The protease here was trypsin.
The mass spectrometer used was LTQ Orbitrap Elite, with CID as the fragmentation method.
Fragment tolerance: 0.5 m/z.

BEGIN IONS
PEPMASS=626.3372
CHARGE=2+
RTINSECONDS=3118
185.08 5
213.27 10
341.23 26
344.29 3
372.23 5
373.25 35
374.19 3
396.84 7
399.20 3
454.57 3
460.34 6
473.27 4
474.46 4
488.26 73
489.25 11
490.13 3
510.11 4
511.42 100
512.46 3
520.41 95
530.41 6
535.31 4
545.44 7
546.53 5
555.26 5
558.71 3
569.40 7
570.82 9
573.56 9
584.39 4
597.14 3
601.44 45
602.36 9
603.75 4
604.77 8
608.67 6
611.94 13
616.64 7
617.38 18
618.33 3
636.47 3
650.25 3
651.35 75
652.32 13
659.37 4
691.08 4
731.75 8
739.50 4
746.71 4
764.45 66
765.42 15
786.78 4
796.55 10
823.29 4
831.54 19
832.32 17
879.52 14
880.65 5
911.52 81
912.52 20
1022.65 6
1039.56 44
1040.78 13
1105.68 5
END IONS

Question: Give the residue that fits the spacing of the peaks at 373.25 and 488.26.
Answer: Here the gap is 115.01, a match for aspartate (D) with its residue mass of 115.03.

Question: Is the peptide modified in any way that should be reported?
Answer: No.

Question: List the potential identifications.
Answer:
- LVQFIYDPEK, 0.99

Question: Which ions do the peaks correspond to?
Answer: 213.27 = b2+, 341.23 = b3+, 373.25 = y3+, 374.19 = y3+ iso1, 460.34 = a4+, 488.26 = y4+, 489.25 = y4+ iso1, 511.42 = y8-H2O++, 520.41 = y8++, 584.39 = b5-NH3+, 601.44 = b5+, 602.36 = b5+ iso1, 617.38 = precursor-H2O++, 651.35 = y5+, 652.32 = y5+ iso1, 764.45 = y6+, 765.42 = y6+ iso1, 879.52 = b7+, 880.65 = b7+ iso1, 911.52 = y7+, 912.52 = y7+ iso1, 1039.56 = y8+, 1105.68 = b9+